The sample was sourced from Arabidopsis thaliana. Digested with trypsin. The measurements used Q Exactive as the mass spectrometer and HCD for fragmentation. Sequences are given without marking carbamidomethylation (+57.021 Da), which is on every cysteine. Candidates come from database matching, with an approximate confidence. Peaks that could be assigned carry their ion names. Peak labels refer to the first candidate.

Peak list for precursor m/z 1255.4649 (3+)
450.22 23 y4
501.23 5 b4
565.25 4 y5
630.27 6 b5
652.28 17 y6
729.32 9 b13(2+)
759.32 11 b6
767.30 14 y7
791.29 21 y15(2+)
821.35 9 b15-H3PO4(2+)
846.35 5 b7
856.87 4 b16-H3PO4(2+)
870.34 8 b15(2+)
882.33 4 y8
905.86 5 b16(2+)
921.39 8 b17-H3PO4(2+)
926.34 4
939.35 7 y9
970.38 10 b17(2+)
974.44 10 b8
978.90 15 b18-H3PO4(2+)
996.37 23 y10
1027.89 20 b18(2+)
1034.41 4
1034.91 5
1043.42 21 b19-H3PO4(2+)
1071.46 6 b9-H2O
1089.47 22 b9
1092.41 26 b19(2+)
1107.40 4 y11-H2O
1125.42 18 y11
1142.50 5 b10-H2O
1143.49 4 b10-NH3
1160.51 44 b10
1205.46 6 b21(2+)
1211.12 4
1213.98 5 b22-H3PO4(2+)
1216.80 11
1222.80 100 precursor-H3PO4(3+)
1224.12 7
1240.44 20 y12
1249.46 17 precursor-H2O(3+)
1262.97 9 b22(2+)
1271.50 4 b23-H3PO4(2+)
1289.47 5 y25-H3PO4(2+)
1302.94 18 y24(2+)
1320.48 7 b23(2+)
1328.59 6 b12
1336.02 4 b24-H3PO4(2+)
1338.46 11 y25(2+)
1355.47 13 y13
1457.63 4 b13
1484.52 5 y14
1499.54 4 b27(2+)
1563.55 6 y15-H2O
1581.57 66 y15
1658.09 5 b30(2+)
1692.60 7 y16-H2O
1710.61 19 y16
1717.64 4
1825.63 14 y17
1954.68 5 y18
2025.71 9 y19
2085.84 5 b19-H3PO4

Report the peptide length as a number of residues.
34 residues long.

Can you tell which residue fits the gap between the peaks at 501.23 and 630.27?
The gap is 129.04, which matches glutamate (E), residue mass 129.04.

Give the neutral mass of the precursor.
The expression (m/z − 1.00728) × 3 evaluates to 3763.373 Da.

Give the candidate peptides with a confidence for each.
KNEEEESKDAPAES[+79.9663]DAEDEPEDDEGGDDSDSESK
Confidence in the match: very high
Other contenders: none found

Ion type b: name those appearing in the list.
b4, b5, b6, b7, b8, b9, b10, b12, b13, b15, b16, b17, b18, b19, b21, b22, b23, b27 and b30.

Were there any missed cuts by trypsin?
2 missed: after K1 and K8.

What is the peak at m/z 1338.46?
The peak at m/z 1338.46 is the ion y25(2+), which here means the last 25 residues (APAESDAEDEPEDDEGGDDSDSESK), charge 2+.

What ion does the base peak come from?
The identity of the m/z 1222.80 peak is precursor-H3PO4(3+): the whole peptide after loss of phosphoric acid.